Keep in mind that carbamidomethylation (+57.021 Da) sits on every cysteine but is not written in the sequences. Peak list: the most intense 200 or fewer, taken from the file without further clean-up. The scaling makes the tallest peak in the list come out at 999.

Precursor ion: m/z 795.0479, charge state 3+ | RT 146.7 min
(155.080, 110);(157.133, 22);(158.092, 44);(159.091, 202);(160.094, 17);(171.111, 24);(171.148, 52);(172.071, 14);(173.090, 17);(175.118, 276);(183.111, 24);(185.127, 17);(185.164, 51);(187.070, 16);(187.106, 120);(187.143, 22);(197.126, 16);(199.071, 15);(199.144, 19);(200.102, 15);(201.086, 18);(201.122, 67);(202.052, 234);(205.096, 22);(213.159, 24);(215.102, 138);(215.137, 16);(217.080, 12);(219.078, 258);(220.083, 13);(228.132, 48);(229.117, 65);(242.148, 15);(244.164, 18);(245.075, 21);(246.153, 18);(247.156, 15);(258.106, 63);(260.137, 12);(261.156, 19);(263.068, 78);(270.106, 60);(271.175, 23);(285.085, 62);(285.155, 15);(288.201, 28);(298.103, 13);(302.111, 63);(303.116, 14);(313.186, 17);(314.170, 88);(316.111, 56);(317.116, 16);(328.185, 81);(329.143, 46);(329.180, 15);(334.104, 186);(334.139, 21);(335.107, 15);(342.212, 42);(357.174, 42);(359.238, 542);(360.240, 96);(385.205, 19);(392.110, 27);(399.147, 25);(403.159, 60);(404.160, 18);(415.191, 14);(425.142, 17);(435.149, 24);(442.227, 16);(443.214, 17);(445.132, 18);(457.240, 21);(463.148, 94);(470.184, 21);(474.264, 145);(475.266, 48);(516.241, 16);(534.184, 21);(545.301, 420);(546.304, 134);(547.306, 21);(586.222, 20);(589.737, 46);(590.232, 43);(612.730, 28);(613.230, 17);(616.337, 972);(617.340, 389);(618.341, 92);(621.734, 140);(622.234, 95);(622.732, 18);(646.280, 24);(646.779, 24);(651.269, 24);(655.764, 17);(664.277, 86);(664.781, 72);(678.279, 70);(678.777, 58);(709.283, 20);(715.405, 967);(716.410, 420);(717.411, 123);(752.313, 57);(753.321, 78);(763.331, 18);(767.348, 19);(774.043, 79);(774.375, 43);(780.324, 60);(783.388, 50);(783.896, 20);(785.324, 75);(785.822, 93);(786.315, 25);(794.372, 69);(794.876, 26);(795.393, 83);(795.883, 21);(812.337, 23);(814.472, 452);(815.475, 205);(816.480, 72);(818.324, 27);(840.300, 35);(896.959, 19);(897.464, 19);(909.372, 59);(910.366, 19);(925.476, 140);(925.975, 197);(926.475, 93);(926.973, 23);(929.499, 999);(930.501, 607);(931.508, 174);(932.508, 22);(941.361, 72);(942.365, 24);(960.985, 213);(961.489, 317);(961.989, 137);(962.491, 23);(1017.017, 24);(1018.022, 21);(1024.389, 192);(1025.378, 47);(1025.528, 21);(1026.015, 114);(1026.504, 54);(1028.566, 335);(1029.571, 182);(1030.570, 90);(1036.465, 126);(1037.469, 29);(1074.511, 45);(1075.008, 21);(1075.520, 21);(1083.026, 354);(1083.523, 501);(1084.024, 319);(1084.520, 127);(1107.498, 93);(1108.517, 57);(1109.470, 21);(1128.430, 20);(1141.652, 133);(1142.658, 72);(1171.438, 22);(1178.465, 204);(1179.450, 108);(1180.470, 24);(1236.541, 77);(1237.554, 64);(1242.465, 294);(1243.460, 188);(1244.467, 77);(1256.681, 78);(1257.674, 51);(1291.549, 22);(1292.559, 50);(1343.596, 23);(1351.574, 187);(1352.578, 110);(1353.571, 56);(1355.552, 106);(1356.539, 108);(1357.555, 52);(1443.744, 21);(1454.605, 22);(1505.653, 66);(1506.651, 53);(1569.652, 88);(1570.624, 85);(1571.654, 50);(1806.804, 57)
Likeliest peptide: unknown
Measured neutral mass: 2382.122 Da

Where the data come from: Proteins were subjected to digestion with trypsin. Instrument | Q Exactive.